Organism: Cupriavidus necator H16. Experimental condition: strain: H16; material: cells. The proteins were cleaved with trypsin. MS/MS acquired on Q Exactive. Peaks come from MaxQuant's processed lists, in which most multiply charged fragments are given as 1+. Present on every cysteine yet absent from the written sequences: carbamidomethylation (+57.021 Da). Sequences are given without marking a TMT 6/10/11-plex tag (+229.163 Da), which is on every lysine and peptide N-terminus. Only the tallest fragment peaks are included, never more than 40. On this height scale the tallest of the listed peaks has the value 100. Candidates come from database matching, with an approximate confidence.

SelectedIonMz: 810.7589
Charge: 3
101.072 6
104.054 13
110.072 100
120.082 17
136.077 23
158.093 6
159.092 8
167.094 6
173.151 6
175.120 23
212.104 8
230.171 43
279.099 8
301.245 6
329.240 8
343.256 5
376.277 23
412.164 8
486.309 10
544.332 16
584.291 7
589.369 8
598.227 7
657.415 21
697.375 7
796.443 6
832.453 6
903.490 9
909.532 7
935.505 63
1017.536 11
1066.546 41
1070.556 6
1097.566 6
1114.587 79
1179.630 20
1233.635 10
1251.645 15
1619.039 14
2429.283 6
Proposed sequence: VSQLYDMIHPNANETLTVR - 99%
Modified residues: only the fixed ones
Elemental formula: C103[13C]4H173N28[15N]O33S
Theoretical neutral mass: 2429.2576 Da
Share of listed intensity explained: 79%
Species: Cupriavidus necator
Fragment annotation: 101.072: imm. Q | 104.054: imm. M | 110.072: imm. H | 136.077: imm. Y | 158.093: y1-NH3+ | 175.120: y1+ | 212.104: internal-PN | 230.171: whole tag | 279.099: internal-YD | 301.245: a1+ | 329.240: b1+ | 544.332: b3+ | 589.369: y5+ | 657.415: b4+ | 832.453: y7+ | 903.490: y8+ | 935.505: b6+ | 1017.536: y9+ | 1066.546: b7+ | 1097.566: y10-NH3+ | 1114.587: y10+ | 1179.630: b8+ | 1233.635: y11-H2O+ | 1251.645: y11+